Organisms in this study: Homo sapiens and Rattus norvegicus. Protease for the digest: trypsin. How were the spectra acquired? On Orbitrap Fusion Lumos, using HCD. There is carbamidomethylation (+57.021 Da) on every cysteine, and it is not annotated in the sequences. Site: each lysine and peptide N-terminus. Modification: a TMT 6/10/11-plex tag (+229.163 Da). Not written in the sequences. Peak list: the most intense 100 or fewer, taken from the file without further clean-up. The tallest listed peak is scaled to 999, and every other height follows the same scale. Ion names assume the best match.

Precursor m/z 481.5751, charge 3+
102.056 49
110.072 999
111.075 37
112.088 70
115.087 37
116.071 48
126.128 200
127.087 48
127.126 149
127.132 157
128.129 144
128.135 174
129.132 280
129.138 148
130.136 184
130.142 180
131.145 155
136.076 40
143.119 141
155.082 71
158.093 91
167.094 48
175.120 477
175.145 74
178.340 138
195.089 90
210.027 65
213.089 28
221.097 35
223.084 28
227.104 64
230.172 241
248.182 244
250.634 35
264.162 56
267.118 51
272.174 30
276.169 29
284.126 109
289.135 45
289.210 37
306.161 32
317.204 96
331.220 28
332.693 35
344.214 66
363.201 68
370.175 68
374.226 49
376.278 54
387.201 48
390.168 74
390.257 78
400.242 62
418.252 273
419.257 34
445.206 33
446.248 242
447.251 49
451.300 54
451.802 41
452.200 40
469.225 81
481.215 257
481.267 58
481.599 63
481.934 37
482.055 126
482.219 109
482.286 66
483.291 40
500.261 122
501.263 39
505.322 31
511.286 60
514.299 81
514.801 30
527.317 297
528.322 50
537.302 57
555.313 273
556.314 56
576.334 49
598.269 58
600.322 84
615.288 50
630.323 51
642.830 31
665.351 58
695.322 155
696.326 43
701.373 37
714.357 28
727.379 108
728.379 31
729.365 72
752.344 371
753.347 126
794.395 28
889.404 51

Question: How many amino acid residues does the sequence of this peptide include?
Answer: The peptide is 11 residues long.

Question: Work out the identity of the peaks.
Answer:
mz,ion
110.072,immonium H
175.120,y1+
129.132,reporter
418.252,a2+
446.248,b2+
230.172,whole tag
126.128,reporter
130.136,reporter
130.142,reporter
128.135,reporter
127.132,reporter
131.145,reporter
127.126,reporter
129.138,reporter
128.129,reporter
500.261,y4+
284.126,int. PGE
158.093,y1-NH3+
600.322,b4+
729.365,b5+
112.088,immonium R-NH3
363.201,y3+
615.288,y5+
447.251,b2+ 13C
102.056,immonium E
501.263,y4+ 13C
701.373,a5+
111.075,immonium H 13C
250.634,y4++
419.257,a2+ 13C
276.169,y2+
714.357,y6+
331.220,b1+

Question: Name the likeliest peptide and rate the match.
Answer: TDPGEVDHSTR
Estimated probability: 99%

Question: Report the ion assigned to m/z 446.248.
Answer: The peak at m/z 446.248 is b2+: the first 2 residues (TD), charge 1+.

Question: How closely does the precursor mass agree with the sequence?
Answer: Theory gives m/z 481.5740; the error is then +2.4 ppm.

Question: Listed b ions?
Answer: b1, b2, b4 and b5.